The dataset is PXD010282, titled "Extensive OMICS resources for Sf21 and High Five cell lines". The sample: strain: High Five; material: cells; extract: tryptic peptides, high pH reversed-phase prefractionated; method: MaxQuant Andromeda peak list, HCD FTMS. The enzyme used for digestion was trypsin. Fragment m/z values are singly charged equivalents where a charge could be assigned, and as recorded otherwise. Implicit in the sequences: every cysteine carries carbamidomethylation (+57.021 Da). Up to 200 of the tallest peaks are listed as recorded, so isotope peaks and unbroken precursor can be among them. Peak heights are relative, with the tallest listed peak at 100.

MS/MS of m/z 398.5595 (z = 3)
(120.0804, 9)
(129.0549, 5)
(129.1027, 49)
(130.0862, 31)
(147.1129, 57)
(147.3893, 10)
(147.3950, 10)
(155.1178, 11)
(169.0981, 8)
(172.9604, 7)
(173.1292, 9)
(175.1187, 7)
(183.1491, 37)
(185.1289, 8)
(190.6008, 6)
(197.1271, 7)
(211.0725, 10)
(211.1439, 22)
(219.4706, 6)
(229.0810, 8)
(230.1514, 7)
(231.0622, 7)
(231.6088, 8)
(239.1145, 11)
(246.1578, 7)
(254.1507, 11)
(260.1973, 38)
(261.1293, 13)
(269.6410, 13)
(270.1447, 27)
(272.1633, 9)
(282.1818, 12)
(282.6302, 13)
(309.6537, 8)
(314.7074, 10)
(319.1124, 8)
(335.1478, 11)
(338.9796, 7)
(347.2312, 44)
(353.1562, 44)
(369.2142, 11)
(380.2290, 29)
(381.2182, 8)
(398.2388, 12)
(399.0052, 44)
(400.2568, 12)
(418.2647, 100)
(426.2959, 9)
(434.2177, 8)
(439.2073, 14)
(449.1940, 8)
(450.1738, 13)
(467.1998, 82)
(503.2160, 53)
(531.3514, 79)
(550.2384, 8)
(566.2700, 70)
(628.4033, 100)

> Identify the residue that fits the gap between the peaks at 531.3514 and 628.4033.
Between the peaks lies a gap of 97.0519, matching proline (P), for which the residue mass is 97.0528.

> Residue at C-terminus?
Lysine [K].

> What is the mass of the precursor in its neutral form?
Subtract 1.00728 from the m/z and multiply the result by 3: 1192.657 Da.

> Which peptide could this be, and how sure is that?
NTHNVPLASLK, probability 99%

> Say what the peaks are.
147.1129: y1, 260.1973: y2, 347.2312: y3, 418.2647: y4, 531.3514: y5, 628.4033: y6, 314.7074: y6++, 353.1562: b3, 467.1998: b4, 566.2700: b5, 129.1027: y1-H2O, 130.0862: y1-NH3, 400.2568: y4-H2O, 335.1478: b3-H2O, 449.1940: b4-H2O, 450.1738: b4-NH3, 439.2073: a4, 183.1491: internal PL-CO, 185.1289: internal LA, 197.1271: internal VP, 211.1439: internal PL, 239.1145: internal TH, 254.1507: internal LAS-H2O, 272.1633: internal LAS, 282.1818: internal PLA, 369.2142: internal PLAS

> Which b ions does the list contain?
b3, b4 and b5.

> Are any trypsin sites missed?
No site was missed.